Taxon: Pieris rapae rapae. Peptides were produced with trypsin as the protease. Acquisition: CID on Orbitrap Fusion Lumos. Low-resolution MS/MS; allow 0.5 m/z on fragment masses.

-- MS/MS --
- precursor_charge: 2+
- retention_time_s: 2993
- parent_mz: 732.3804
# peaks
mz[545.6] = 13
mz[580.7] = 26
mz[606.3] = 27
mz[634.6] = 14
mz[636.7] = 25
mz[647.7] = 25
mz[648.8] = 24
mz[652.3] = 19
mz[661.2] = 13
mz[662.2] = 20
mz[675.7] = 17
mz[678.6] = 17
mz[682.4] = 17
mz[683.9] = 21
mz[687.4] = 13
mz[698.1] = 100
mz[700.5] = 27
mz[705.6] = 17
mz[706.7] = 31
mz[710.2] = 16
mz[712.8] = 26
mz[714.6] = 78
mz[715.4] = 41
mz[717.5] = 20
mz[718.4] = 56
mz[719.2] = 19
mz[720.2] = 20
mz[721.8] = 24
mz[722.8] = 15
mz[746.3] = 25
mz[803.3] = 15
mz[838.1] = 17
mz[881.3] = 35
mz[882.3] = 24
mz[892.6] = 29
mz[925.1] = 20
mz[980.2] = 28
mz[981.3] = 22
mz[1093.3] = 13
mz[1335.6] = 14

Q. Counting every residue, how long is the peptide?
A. Number of residues: 12.

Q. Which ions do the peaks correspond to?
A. y5 661.2, y6 718.4, b6 746.3, b7 803.3, y7 881.3, y7 13C 882.3, y8 980.2, y9 1093.3, y11 1335.6

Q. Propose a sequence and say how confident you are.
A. KIEIVYGPEC(+57.02)QK
Conf.: 99%

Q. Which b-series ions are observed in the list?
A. b6 and b7.